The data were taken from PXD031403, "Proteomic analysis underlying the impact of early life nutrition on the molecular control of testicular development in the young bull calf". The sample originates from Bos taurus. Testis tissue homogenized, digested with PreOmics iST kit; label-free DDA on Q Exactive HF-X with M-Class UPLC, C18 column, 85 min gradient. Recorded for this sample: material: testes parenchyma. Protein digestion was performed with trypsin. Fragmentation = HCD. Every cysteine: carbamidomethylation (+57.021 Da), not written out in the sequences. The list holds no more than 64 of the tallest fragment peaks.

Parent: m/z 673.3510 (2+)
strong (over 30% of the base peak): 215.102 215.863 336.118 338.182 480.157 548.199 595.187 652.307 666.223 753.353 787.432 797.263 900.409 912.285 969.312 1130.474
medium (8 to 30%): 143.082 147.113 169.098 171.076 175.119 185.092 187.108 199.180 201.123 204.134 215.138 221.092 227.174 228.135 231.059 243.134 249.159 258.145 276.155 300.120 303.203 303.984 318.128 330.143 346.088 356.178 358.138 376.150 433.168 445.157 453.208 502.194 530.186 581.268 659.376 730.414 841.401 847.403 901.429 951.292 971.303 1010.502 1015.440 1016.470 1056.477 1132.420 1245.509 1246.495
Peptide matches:
  AASTDLGAGEAVVGK (0.90)
PTMs: none; Monoisotopic mass: 1344.6885 Da; Error: -0.8 ppm; Matched intensity: 9%; Backbone bonds with an ion: 7 of 14; From protein: R3H domain containing 1 (R3HDM1, A0A3Q1LPS2); Protein positions: 1002-1016; Neutral mass: 1344.687 Da; Order taken from the database: S3-L6, G9-V12
Matched peaks: y1 +K = 147.113, y2 +G = 204.134, y3 +V = 303.203, y7 = 659.376, y8 +A = 730.414, y9 +G = 787.432, b2 +AA = 143.082, y2-NH3 = 187.108
Another precursor seems to contribute: VDDDFTAQDYR, 2+, precursor 672.79. Ions: y1 = 175.119, b2 = 215.102, y2 = 338.182, b4 = 445.157, y3 = 453.208, y4 = 581.268, y5 = 652.307, y6 = 753.353, y9 = 1130.474, y10 = 1245.509